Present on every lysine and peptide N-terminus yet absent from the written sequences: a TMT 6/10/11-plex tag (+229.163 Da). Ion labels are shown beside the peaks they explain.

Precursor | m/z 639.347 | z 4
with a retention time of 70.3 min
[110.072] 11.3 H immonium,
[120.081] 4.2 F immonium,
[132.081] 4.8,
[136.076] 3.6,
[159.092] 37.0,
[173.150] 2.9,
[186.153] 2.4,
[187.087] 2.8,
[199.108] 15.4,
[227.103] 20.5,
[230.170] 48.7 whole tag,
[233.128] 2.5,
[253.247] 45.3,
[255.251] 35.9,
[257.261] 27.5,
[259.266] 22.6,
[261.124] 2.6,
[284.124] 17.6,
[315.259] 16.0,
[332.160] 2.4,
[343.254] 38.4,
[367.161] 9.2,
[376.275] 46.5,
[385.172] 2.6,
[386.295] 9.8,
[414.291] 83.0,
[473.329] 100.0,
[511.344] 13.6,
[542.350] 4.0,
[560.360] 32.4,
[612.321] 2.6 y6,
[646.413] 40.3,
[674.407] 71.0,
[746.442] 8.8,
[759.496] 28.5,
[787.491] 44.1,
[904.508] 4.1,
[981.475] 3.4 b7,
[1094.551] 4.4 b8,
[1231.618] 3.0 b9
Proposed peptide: ESFETGTLHLIGLLSDGGVHSR
Match confidence: 60%
Lower-ranked matches: nothing close
Observed mass: 2553.359 Da
Probably mixed in: LAPYLPEGTWSPK/3 at m/z 639.70, with y1 376.275, b2 414.291, y2 473.329, b3 511.344, y3 560.360, b4 674.407, y4 746.442, b5 787.491, y6 904.508

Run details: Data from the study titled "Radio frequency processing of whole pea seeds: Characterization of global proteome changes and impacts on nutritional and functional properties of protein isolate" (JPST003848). The analysed material came from Lathyrus oleraceus subsp. oleraceus. Digestion of the proteins employed trypsin. Spectra were acquired on Q Exactive.